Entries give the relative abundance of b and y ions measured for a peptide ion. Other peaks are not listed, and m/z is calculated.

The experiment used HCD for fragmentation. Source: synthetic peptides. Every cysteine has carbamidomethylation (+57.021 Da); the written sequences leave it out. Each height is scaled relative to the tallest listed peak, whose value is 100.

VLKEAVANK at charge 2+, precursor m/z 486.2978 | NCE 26
peak 872.520 12 (y8), peak 825.483 7 (b8), peak 759.436 100 (y7), peak 711.440 8 (b7), peak 640.403 8 (b6), peak 631.341 61 (y6),
peak 541.334 6 (b5), peak 502.298 21 (y5), peak 470.297 8 (b4), peak 436.764 48 (y8^2), peak 431.261 7 (y4), peak 380.222 98 (y7^2),
peak 341.255 3 (b3), peak 332.193 11 (y3), peak 261.156 10 (y2), peak 213.160 30 (b2), peak 147.113 11 (y1)

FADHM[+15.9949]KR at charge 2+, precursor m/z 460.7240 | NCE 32
peak 773.372 30 (y6), peak 746.329 6 (b6), peak 702.335 68 (y5), peak 618.234 6 (b5), peak 587.308 57 (y4), peak 471.199 14 (b4),
peak 450.249 38 (y3), peak 387.190 100 (y6^2), peak 351.671 65 (y5^2), peak 334.140 21 (b3), peak 303.214 31 (y2), peak 294.158 92 (y4^2),
peak 219.113 55 (b2), peak 175.119 71 (y1)

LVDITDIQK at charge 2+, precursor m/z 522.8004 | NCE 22
peak 931.509 6 (y8), peak 832.441 100 (y7), peak 717.414 9 (y6), peak 604.330 16 (y5), peak 542.318 1 (b5), peak 503.282 4 (y4),
peak 466.258 2 (y8^2), peak 441.271 3 (b4), peak 388.255 2 (y3), peak 328.187 13 (b3), peak 275.171 2 (y2), peak 213.160 49 (b2),
peak 147.113 2 (y1)